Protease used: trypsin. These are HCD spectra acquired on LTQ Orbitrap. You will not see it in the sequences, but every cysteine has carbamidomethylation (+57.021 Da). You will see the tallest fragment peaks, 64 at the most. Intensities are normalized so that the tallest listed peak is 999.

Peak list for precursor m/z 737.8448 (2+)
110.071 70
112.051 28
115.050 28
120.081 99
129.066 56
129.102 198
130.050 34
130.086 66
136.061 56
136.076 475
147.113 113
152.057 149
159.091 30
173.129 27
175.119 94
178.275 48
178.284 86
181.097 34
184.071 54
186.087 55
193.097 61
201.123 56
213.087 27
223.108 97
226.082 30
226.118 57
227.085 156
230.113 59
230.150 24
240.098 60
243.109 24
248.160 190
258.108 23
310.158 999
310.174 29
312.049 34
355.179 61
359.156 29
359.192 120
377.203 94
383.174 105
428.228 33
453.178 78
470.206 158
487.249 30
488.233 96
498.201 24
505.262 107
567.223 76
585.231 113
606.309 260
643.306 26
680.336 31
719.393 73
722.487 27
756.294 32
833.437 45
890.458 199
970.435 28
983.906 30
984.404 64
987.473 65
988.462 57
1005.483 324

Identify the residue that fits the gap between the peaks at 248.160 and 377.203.
The difference is 129.043, which corresponds to glutamate (E), residue mass 129.043.

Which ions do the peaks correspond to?
y_1-H2O at 129.10, y_1-NH3 at 130.09, y_1 at 147.11, y_2-H2O at 230.15, y_2 at 248.16, int(TQE) at 359.16, y_3-H2O at 359.19, y_3 at 377.20, b_2-NH3 at 453.18, b_2 at 470.21, y_4-H2O at 487.25, y_4-NH3 at 488.23, y_4 at 505.26, b_3-H2O at 567.22, b_3 at 585.23, y_5 at 606.31, y_10++ at 680.34, y_6 at 719.39, b_5 at 756.29, y_7 at 833.44, y_8 at 890.46, b_7 at 970.44, y_9-H2O at 987.47, y_9-NH3 at 988.46, y_9 at 1005.48

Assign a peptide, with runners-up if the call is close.
DK(+226.08)DGNITQETK
Est. probability: 0.90

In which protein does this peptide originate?
Nipped-B-like protein (Nipbl, Q6KCD5), residues 958 to 968.

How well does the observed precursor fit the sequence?
Taking 737.8458 as the calculated m/z, the error equals -1.3 ppm.

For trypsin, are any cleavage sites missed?
No.